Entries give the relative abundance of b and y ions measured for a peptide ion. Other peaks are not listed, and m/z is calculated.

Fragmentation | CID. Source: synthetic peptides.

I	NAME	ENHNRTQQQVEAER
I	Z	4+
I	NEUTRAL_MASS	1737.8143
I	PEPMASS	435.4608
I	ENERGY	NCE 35
  peak_mz   rel_int assignment
=============================
  152.584         1    y2(2+)
  175.119         3        y1
  188.103         1    y3(2+)
  217.770         1    b5(3+)
  244.093         3        b2
  248.101         1    b4(2+)
  252.624         3    y4(2+)
  294.139         1    b7(3+)
  302.158         5    y5(2+)
  304.162         3        y2
  326.152         1    b5(2+)
  336.825         2    b8(3+)
  366.188         2    y6(2+)
  375.199        39        y3
  379.511        49    b9(3+)
  381.152         1        b3
  412.534        82   b10(3+)
  415.550         3   y10(3+)
  430.217         2    y7(2+)
  440.705         2    b7(2+)
  455.548        39   b11(3+)
  479.227         3   b12(3+)
  494.246         1    y8(2+)
  495.195         2        b4
  499.250         3   y12(3+)
  504.241        92        y4
  522.241         1   b13(3+)
  537.265         1   y13(3+)
  544.770         1    y9(2+)
  568.763       100    b9(2+)
  603.310        12        y5
  618.297        26   b10(2+)
  622.821         1   y10(2+)
  651.296         1        b5
  682.819         4   b11(2+)
  718.337         1   b12(2+)
  731.368         1        y6
  752.343         1        b6
  805.393         1   y13(2+)
  880.402         1        b7

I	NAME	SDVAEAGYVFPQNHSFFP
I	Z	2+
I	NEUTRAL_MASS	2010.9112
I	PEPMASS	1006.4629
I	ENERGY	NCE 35
  peak_mz   rel_int assignment
=============================
  373.172         2        b4
  497.239         1        y4
  502.214         3        b5
  573.251         4        b6
  610.298         1   y10(2+)
  630.273         1        b7
  634.298         1        y5
  691.830         1   y11(2+)
  720.341         1   y12(2+)
  748.341         2        y6
  793.336         6        b8
  855.899         4   y15(2+)
  875.397        23   b16(2+)
  876.400         2        y7
  892.405        16        b9
  905.433         2   y16(2+)
  948.931       100   b17(2+)
  973.453       100        y8
 1039.473        69       b10
 1120.521        14        y9
 1136.526         1       b11
 1219.589        13       y10
 1264.584         2       b12
 1378.627         1       b13
 1382.653         3       y11
 1439.674         6       y12
 1510.711         4       y13
 1515.686         1       b14
 1602.718         1       b15
 1749.787         8       b16
 1896.855         1       b17

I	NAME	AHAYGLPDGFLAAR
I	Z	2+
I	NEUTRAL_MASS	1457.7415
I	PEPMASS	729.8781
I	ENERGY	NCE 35
  peak_mz   rel_int assignment
=============================
  209.103         6        b2
  246.156         1        y2
  280.140        14        b3
  317.193         1        y3
  375.201         1    y7(2+)
  413.198         1    b8(2+)
  423.727         1    y8(2+)
  430.277         2        y4
  441.709         1    b9(2+)
  443.204         7        b4
  500.225         8        b5
  515.243         1   b10(2+)
  577.346         1        y5
  607.304         1   b12(2+)
  613.309        73        b6
  625.830         2   y12(2+)
  634.367        16        y6
  694.359         8   y13(2+)
  710.362         1        b7
  749.394         2        y7
  825.389         8        b8
  846.447       100        y8
  882.410         1        b9
  959.531        11        y9
 1016.552        39       y10
 1029.479         2       b10
 1142.563         2       b11
 1179.616        34       y11
 1213.600         2       b12
 1250.653        45       y12
 1284.637         2       b13

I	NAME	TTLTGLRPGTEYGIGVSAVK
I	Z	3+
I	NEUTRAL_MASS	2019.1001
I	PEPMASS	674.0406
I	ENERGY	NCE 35
  peak_mz   rel_int assignment
=============================
  203.103         4        b2
  246.181         1        y2
  252.163         1    y5(2+)
  316.187         2        b3
  317.218         4        y3
  337.216         1    y7(2+)
  372.224         3    b7(2+)
  404.250         3        y4
  417.234         6        b4
  447.258         3    y9(2+)
  449.261         1    b9(2+)
  474.256         2        b5
  503.319         3        y5
  560.340        16        y6
  562.303         3   y11(2+)
  564.306         5   b11(2+)
  587.340         4        b6
  639.340        24   y13(2+)
  645.838         4   b12(2+)
  673.424         1        y7
  717.391        19   y14(2+)
  730.446        12        y8
  730.891        12   b14(2+)
  743.441        10        b7
  759.402         3   b15(2+)
  773.933        17   y15(2+)
  802.444        68   y16(2+)
  808.936         4   b16(2+)
  840.494         7        b8
  852.968        99   y17(2+)
  893.509         4        y9
  897.515         3        b9
  909.510       100   y18(2+)
  937.505         5   b19(2+)
  960.033         1   y19(2+)
  998.563         1       b10
 1022.552         1       y10
 1123.599         1       y11
 1127.605         2       b11
 1180.621         1       y12
 1277.674         2       y13
 1290.669         1       b12
 1347.690         1       b13

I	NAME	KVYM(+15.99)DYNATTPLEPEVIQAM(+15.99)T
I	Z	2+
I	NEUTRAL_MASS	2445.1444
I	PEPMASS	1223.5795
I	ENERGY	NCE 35
  peak_mz   rel_int assignment
=============================
  338.138         1        y3
  391.234         1        b3
  466.197         7        y4
  538.269         1        b4
  579.281         7        y5
  602.271         1   b10(2+)
  653.296         3        b5
  678.349         4        y6
  707.340         1   b12(2+)
  807.392         1        y7
  816.360         4        b6
  820.387         1   b14(2+)
  884.909         1   b15(2+)
  904.444        93        y8
  930.403         6        b7
  990.985         1   b17(2+)
 1001.440        12        b8
 1033.487        14        y9
 1102.487        24        b9
 1146.571         9       y10
 1203.535        80       b10
 1243.624       100       y11
 1300.588         1       b11
 1344.672        19       y12
 1413.672        17       b12
 1445.719         7       y13
 1516.756         4       y14
 1542.714        65       b13
 1630.799         2       y15
 1639.767         1       b14
 1768.810         2       b15
 1793.863         1       y16
 1867.878         4       b16
 1908.890         1       y17
 1980.962         4       b17

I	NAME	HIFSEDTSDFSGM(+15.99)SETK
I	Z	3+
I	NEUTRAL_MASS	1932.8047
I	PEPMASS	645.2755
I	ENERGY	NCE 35
  peak_mz   rel_int assignment
=============================
  189.105         1    y3(2+)
  243.129         4    b4(2+)
  248.160         9        y2
  251.150         3        b2
  306.139         1    y5(2+)
  307.650         1    b5(2+)
  334.650         2    y6(2+)
  365.164         3    b6(2+)
  377.203         6        y3
  378.166         4    y7(2+)
  398.219         4        b3
  415.688        20    b7(2+)
  451.700        21    y8(2+)
  459.204         4    b8(2+)
  464.235        19        y4
  485.251         4        b4
  509.213        12    y9(2+)
  516.717        10    b9(2+)
  552.729        12   y10(2+)
  590.251        44   b10(2+)
  603.253        15   y11(2+)
  611.271        23        y5
  614.293        16        b5
  633.767       100   b11(2+)
  660.767         4   y12(2+)
  662.278         2   b12(2+)
  668.292        68        y6
  725.288         2   y13(2+)
  729.320        14        b6
  735.796        10   b13(2+)
  755.324        61        y7
  768.804         2   y14(2+)
  779.312         7   b14(2+)
  830.368        17        b7
  842.338         5   y15(2+)
  843.833        12   b15(2+)
  894.357        30   b16(2+)
  902.392        21        y8
  917.400         9        b8
 1017.419         8        y9
 1032.427        40        b9
 1104.451         4       y10
 1179.495         5       b10
 1205.499         1       y11
 1266.527         1       b11
 1323.549         1       b12
 1470.584         1       b13

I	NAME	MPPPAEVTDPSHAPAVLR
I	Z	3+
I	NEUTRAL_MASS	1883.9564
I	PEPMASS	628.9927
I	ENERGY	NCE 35
  peak_mz   rel_int assignment
=============================
  175.119         1        y1
  229.101        12        b2
  278.184         1    y5(2+)
  288.203         1        y2
  326.153        11        b3
  382.232        20    y7(2+)
  387.271         1        y3
  423.206         1        b4
  425.748         3    y8(2+)
  458.309         2        y4
  474.275       100    y9(2+)
  494.243         2        b5
  531.788         2   y10(2+)
  555.361        47        y5
  623.286         1        b6
  626.398         1        y6
  665.808        21   b13(2+)
  696.367         1   y13(2+)
  714.335         1   b14(2+)
  722.354         1        b7
  731.886         5   y14(2+)
  749.853         1   b15(2+)
  763.457         4        y7
  780.412        65   y15(2+)
  799.388         1   b16(2+)
  823.402         1        b8
  850.489         1        y8
  938.429        47        b9
  947.542        12        y9
 1035.482         1       b10
 1062.569         1       y10
 1122.514         2       b11
 1163.617         1       y11
 1259.573         1       b12
 1262.685         1       y12
 1330.610         1       b13
 1391.728         1       y13

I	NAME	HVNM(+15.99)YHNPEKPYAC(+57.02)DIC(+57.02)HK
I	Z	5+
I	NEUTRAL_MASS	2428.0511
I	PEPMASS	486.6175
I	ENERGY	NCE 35
  peak_mz   rel_int assignment
=============================
  147.113         2        y1
  186.434         1    y4(3+)
  222.605         1    y3(2+)
  237.135         5        b2
  278.120         2    y6(3+)
  279.147        35    y4(2+)
  284.172         3        y2
  331.142         1    b5(2+)
  336.660         2    y5(2+)
  337.148         2    b8(3+)
  351.178         2        b3
  356.153         1    y8(3+)
  380.163         2    b9(3+)
  388.504        40    y9(3+)
  399.671         9    b6(2+)
  416.676         4    y6(2+)
  422.861         1   b10(3+)
  431.202         4   y10(3+)
  444.202        32        y3
  452.194         7    y7(2+)
  455.212         5   b11(3+)
  456.693        28    b7(2+)
  474.216       100   y11(3+)
  498.213         4        b4
  505.219         4    b8(2+)
  506.567        18   y12(3+)
  509.566         4   b12(3+)
  533.726        14    y8(2+)
  544.582         5   y13(3+)
  557.286         4        y4
  569.740        23    b9(2+)
  582.252        49    y9(2+)
  586.589        10   b14(3+)
  590.268        12   y14(3+)
  624.931        65   b15(3+)
  633.788         8   b10(2+)
  644.622         4   y15(3+)
  661.276         2        b5
  662.626         4   b16(3+)
  672.313         6        y5
  682.314         1   b11(2+)
  710.821         1   y11(2+)
  715.969         3   b17(3+)
  731.649         6   y17(3+)
  759.347         4   y12(2+)
  761.656         1   b18(3+)
  763.846         1   b12(2+)
  798.335         2        b6
  799.364         2   b13(2+)
  816.369         1   y13(2+)
  832.344         2        y6
  879.380         1   b14(2+)
  903.381         3        y7
  912.378         4        b7
  936.893         1   b15(2+)
 1066.444         1        y8
 1138.474         1        b9
 1163.497         1        y9

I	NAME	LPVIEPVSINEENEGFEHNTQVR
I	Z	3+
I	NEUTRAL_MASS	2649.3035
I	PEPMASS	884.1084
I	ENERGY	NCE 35
  peak_mz   rel_int assignment
=============================
  252.150         1    y4(2+)
  274.187         2        y2
  310.213        51        b3
  377.701         8    y6(2+)
  402.246         5        y3
  423.297        30        b4
  442.223         3    y7(2+)
  503.294        10        y4
  515.757         2    y8(2+)
  544.268        21    y9(2+)
  552.339       100        b5
  608.789         3   y10(2+)
  617.337        29        y5
  649.392         3        b6
  665.810        16   y11(2+)
  748.460        15        b7
  754.395        37        y6
  835.492        10        b8
  851.874        62   y14(2+)
  948.576         9        b9
 1030.506         8        y8
 1062.619         4       b10
 1087.528        30        y9
 1125.040         3   b20(2+)
 1189.069         2   b21(2+)
 1191.662         5       b11
 1216.571        13       y10
 1320.705         7       b12
 1330.613        13       y11
 1434.747         1       b13
 1459.656         7       y12
 1563.790         5       b14
 1588.699         4       y13
 1620.812         2       b15
 1702.742         7       y14
 1815.826         1       y15
 1896.923         2       b17
 1902.858         1       y16

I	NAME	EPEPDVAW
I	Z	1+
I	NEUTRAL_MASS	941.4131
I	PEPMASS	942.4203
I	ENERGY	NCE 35
  peak_mz   rel_int assignment
=============================
  276.134         1        y2
  356.145         1        b3
  375.203         2        y3
  453.198         1        b4
  490.230         1        y4
  568.225         4        b5
  587.282       100        y5
  667.293        48        b6
  716.325        10        y6
  738.330        82        b7
  813.378         3        y7

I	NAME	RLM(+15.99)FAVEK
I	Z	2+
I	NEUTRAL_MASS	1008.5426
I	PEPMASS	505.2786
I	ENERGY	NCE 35
  peak_mz   rel_int assignment
=============================
  147.113         5        y1
  270.192         1        b2
  276.155        18        y2
  282.652         1    b4(2+)
  318.170         7    b5(2+)
  367.705         2    b6(2+)
  370.686         1    y6(2+)
  375.224         9        y3
  417.228         6        b3
  427.228         1    y7(2+)
  446.261         6        y4
  564.296         9        b4
  593.329         4        y5
  635.333        29        b5
  734.402        95        b6
  740.365         1        y6
  853.449         4        y7
  863.444       100        b7